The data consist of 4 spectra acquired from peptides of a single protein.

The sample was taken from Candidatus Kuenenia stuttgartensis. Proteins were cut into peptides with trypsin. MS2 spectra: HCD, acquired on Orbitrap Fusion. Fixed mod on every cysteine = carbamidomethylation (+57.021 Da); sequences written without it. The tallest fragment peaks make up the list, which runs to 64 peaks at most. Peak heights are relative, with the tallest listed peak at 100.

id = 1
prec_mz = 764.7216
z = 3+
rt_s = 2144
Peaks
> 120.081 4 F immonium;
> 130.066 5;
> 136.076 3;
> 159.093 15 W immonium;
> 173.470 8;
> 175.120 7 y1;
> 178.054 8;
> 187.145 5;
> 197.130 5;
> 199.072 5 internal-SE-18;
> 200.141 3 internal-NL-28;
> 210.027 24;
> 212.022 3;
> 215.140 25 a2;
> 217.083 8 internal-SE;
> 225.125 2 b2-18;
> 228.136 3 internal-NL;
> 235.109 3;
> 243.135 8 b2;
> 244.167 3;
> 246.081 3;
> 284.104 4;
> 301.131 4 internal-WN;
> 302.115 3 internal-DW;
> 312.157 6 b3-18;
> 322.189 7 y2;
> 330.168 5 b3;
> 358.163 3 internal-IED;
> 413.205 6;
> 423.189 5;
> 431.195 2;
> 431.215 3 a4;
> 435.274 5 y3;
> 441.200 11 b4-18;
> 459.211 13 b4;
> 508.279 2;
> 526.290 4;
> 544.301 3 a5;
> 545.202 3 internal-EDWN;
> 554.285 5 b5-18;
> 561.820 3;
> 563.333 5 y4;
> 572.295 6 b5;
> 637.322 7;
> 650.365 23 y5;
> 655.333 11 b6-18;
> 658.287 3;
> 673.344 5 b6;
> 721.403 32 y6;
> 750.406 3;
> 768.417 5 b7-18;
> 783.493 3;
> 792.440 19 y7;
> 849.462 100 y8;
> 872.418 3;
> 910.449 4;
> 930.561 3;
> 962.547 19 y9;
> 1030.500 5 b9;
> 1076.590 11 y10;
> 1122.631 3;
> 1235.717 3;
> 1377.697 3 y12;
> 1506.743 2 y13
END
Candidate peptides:
* EISEITIEDWNLGAASQIFR | 99%

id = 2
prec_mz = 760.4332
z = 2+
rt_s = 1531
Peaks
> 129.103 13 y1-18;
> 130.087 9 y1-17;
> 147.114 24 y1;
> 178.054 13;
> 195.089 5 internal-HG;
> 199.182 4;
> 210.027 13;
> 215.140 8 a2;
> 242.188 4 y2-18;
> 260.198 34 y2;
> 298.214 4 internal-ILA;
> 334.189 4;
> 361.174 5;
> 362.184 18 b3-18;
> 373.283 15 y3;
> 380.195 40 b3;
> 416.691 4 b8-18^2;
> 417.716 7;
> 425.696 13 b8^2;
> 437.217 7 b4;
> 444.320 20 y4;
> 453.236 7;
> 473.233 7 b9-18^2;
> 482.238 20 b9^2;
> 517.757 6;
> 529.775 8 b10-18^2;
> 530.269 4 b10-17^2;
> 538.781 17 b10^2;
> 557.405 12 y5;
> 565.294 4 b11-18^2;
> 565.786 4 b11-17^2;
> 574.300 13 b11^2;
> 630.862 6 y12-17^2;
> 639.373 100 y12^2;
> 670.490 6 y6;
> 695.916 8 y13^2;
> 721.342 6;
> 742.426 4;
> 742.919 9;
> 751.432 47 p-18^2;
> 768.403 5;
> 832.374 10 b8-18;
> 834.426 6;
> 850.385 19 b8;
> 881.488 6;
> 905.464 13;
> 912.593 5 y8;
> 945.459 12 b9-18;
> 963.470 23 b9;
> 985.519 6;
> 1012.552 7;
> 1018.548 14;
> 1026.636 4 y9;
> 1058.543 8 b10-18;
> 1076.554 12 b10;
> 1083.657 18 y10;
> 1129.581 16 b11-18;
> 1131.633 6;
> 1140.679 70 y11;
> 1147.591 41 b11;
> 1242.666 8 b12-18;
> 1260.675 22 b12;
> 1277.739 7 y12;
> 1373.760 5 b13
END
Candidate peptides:
* ELHGGNNQILAIIK | 99%

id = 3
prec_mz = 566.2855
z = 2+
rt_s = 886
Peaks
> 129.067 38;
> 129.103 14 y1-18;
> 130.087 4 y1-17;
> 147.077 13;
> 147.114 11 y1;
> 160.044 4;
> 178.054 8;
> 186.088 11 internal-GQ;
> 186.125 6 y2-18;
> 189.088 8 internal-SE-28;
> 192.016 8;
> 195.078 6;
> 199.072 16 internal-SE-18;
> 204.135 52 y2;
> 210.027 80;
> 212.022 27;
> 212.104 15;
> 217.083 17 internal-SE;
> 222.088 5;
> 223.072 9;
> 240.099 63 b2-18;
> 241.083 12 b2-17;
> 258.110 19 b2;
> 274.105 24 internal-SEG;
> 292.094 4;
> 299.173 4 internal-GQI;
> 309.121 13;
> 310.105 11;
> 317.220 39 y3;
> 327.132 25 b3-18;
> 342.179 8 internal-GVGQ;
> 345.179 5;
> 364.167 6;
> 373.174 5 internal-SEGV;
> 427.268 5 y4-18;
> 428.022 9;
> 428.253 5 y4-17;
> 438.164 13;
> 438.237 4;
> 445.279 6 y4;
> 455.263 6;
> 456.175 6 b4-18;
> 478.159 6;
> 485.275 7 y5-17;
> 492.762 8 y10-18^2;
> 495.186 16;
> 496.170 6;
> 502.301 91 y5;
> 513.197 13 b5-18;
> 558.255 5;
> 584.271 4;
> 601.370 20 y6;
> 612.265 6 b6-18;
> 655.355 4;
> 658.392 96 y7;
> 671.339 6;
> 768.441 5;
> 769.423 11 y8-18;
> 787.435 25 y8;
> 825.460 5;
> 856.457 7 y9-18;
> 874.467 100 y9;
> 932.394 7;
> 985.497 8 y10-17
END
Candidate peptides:
* EQSEGVGQIGK | 99%

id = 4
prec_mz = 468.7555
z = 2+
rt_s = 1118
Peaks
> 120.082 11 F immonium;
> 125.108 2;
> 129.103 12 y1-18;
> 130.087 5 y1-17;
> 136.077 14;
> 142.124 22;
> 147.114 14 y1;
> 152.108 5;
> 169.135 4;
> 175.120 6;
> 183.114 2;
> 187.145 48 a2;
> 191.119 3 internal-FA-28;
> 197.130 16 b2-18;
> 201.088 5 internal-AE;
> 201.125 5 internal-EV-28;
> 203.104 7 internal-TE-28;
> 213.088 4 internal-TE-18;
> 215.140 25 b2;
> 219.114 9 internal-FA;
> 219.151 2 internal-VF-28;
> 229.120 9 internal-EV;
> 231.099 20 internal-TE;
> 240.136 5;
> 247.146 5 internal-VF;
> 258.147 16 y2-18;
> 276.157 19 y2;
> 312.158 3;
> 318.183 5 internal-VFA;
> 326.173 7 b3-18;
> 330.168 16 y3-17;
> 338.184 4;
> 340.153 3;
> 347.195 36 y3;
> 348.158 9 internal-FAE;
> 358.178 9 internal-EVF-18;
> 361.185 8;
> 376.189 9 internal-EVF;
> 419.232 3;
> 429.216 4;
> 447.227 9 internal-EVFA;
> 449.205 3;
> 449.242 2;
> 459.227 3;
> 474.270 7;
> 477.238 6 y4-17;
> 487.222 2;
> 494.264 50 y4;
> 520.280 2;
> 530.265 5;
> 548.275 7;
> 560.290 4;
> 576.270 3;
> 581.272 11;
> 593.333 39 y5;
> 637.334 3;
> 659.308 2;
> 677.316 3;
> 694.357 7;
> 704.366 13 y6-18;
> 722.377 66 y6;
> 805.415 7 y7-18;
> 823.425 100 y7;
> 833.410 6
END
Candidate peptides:
* ITEVFAEK | 99%
Probably mixed in: IKHDAEAYLGER (3+, m/z 467.91): 175.120 y1; 361.185 y3; 474.270 y4; 637.334 y5; 694.357 b6

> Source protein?
Methyl-accepting chemotaxis protein-like protein (mcp, Q1PXN8, Kuenenia stuttgartiensis).

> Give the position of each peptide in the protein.
EISEITIEDWNLGAASQIFR (148-167), ELHGGNNQILAIIK (349-362), ITEVFAEK (430-437), EQSEGVGQIGK (461-471).

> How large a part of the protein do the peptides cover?
Together they cover 53 out of 584 residues (9%).